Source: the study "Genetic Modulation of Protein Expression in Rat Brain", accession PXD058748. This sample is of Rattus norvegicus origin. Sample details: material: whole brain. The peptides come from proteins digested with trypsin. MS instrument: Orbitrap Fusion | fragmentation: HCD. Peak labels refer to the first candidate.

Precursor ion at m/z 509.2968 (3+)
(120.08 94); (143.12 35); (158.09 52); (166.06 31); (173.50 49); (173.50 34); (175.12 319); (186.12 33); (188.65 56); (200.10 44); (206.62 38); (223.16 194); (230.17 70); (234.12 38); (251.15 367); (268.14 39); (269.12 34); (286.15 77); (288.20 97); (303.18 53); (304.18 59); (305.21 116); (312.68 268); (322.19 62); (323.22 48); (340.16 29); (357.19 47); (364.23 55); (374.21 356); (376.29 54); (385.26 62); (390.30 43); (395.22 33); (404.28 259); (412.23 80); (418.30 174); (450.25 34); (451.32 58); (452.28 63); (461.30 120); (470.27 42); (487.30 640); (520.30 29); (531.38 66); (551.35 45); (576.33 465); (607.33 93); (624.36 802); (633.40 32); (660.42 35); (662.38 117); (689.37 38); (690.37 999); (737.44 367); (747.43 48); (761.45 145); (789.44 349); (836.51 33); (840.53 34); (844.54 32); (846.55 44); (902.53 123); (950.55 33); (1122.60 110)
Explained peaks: [(175.12, "y1 +R"), (303.18, "y2 +Q"), (374.21, "y3 +A"), (487.30, "y4 +L"), (624.36, "y5 +H"), (312.68, "y5²⁺"), (737.44, "y6 +L"), (836.51, "y7 +V"), (950.55, "y8 +N"), (1122.60, "y10 +GD"), (404.28, "b1 +(tmtpro)-V"), (461.30, "b2 +G"), (576.33, "b3 +D"), (690.37, "b4 +N"), (789.44, "b5 +V"), (902.53, "b6 +L"), (520.30, "b7²⁺ +H"), (158.09, "y1-NH3"), (286.15, "y2-NH3"), (357.19, "y3-NH3"), (470.27, "y4-NH3"), (607.33, "y5-NH3"), (376.29, "a1"), (662.38, "a4"), (761.45, "a5"), (200.10, "int(AQ)"), (223.16, "int(LH-CO)"), (251.15, "int(LH)"), (322.19, "int(HLA)"), (364.23, "int(LHL)"), (450.25, "int(HLAQ)"), (305.21, "tag ion")]
Best candidate: (tmtpro)-VGDNVLHLAQR
Chance of being right: 0.99
Calculated mass: 1524.8697 Da
Error: -0.7 ppm
Intensity explained: 80%
Backbone bonds with an ion: 10 of 10
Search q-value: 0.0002
Residues whose order the peaks leave open: none